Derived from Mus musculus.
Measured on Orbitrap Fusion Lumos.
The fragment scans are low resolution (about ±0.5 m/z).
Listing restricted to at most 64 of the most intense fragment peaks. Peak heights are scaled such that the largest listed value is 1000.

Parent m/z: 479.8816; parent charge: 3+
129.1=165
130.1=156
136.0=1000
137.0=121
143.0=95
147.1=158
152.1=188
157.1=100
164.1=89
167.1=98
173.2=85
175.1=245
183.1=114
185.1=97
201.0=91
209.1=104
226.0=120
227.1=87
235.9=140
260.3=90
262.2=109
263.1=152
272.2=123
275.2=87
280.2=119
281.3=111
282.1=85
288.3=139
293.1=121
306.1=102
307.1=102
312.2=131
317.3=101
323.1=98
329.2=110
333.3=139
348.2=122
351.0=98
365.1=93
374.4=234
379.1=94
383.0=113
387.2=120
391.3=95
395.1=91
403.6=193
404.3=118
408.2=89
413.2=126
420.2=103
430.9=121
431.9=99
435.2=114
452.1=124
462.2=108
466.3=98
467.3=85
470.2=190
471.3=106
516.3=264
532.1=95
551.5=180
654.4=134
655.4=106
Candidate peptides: none found
Neutral mass: 1436.623 Da